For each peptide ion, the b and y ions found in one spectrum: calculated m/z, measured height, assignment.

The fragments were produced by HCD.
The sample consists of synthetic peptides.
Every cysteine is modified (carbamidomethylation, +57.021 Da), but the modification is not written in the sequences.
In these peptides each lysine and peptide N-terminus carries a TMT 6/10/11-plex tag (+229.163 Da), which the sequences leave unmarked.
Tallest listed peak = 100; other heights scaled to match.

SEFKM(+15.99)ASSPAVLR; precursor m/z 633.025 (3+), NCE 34
175.119 100 y1
446.245 33 b2
475.789 33 b4^2
555.361 22 y5
628.341 78 b7^2
642.393 22 y6
671.857 33 b8^2
726.416 11 y11^2
729.425 22 y7
755.902 44 b10^2
800.462 22 y8
805.437 44 b11^2
861.979 22 b12^2

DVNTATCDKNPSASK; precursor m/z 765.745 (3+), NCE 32
345.197 21 b1
376.276 14 y1
444.266 14 b2
463.308 14 y2
534.345 7 y3
558.308 14 b3
595.369 100 y7^2
659.356 7 b4
718.430 64 y5
730.393 14 b5
732.382 21 b9^2
783.422 21 y10^2
789.403 64 b10^2
818.940 14 y11^2
832.473 14 y6
869.464 14 y12^2
881.446 7 b12^2
926.485 29 y13^2
960.480 7 b14^2
976.020 14 y14^2
1106.499 50 b8

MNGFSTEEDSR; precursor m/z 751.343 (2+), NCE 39
175.119 18 y1
262.151 100 y2
361.211 15 b1
377.178 12 y3
475.254 12 b2
506.221 9 y4
532.275 12 b3
635.263 2 y5
679.344 12 b4
736.311 4 y6
766.376 10 b5
823.343 5 y7
867.423 6 b6
970.411 2 y8
996.466 7 b7
1027.433 5 y9
1125.508 5 b8
1141.476 7 y10
1240.535 12 b9

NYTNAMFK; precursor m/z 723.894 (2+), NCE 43
344.213 100 b1
376.276 61 y1
507.276 44 b2
523.344 44 y2
608.324 33 b3
654.385 32 y3
722.367 57 b4
725.422 14 y4
793.404 44 b5
839.465 13 y5
924.445 18 b6
940.512 11 y6
1103.576 5 y7

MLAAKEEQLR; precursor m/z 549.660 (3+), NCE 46
175.119 100 y1
288.203 13 y2
361.211 69 b1
416.262 28 y3
474.295 52 b2
487.317 36 b5^2
516.306 3 y6^2
545.332 61 b3
551.838 20 b6^2
587.343 6 y8^2
616.369 45 b4
643.885 6 y9^2
674.347 12 y5
680.389 4 b8^2
1031.605 2 y6
1102.642 3 y7
1173.679 5 y8
1286.763 3 y9

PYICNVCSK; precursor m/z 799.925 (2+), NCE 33
376.276 98 y1
463.308 50 y2
490.286 100 b2
603.370 70 b3
623.338 75 y3
722.407 24 y4
763.401 26 b4
836.450 35 y5
877.444 46 b5
976.512 37 b6
996.480 69 y6
1109.564 34 y7
1136.543 13 b7
1223.575 12 b8
1272.628 13 y8

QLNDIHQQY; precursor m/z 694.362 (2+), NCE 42
182.081 4 y1
358.229 16 b1
471.313 8 b2
475.766 2 b6^2
539.796 1 b7^2
575.257 1 y4
585.356 8 b3
700.383 100 b4
813.467 18 b5
950.526 1 b6

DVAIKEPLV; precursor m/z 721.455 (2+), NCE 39
118.086 1 y1
231.170 15 y2
328.223 11 y3
345.197 94 b1
444.266 50 b2
493.326 35 b5^2
515.303 100 b3
557.847 69 b6^2
606.374 24 b7^2
628.387 48 b4
662.916 18 b8^2
814.524 13 y5
927.608 6 y6
985.645 3 b5
998.645 7 y7
1097.713 5 y8
1114.687 3 b6

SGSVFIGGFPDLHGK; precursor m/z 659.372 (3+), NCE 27
285.682 39 y3^2
317.202 1 b1
342.224 39 y4^2
376.276 5 y1
399.737 2 y5^2
433.297 47 y2
448.264 100 y6^2
461.256 1 b3
521.798 9 y7^2
550.309 6 y8^2
560.324 8 b4
570.356 27 y3
578.819 9 y9^2
635.361 4 y10^2
683.440 4 y4
707.393 14 b5
708.896 2 y11^2
772.409 10 b13^2
798.467 4 y5
800.920 1 b14^2
820.477 8 b6
877.498 4 b7
895.520 16 y6
934.520 15 b8
1081.588 17 b9
1156.631 2 y9
1293.668 5 b11
1406.752 2 b12